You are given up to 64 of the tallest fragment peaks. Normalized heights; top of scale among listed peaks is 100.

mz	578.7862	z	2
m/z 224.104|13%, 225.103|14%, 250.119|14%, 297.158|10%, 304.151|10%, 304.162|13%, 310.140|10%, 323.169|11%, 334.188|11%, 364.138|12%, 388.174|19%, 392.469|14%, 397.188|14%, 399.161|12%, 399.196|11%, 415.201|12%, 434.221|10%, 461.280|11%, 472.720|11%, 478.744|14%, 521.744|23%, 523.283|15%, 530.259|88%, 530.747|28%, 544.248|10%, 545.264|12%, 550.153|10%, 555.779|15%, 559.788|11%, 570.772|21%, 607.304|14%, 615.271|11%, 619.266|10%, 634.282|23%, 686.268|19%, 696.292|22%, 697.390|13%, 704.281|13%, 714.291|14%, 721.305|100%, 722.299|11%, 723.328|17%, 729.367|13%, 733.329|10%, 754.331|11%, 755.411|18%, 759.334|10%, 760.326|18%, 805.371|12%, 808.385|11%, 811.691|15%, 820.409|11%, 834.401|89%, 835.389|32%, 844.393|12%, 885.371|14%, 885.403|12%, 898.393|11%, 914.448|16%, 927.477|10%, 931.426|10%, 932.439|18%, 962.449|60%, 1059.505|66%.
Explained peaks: 304.162: y2+ +ER | 634.282: y5+ +NSE | 721.305: y6+ +S | 834.401: y7+ +L | 962.449: y8+ +Q | 1059.505: y9+ +P | 530.259: y9++ | 323.169: b3+ +PPQ | 523.283: b5+ +LS | 415.201: y3-H2O+ | 704.281: y6-NH3+ | 472.720: y8-H2O++ | 521.744: y9-NH3++ | 835.389: b8-H2O+
Call: PPQLSNSEER (confidence 99%)
PTMs: none | Molecular formula: C47H77N15O19 | Monoisotopic mass: 1155.5520 Da | Mass error: +5.0 ppm | Share of listed intensity explained: 45% | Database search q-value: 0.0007 | Residues the ladder does not order: N6-E8, E9-R10

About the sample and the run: Species: Homo sapiens. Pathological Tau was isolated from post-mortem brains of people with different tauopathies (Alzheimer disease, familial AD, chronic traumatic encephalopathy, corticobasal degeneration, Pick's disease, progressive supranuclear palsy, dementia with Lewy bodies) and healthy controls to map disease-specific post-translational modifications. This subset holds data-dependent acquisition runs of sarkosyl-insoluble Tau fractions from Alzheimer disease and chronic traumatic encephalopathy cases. Sample conditions: material: cerebral cortex; clinical group: Alzheimer disease; extract: sarkosyl-insoluble fraction. The peptides result from digestion with trypsin. Run on timsTOF Pro.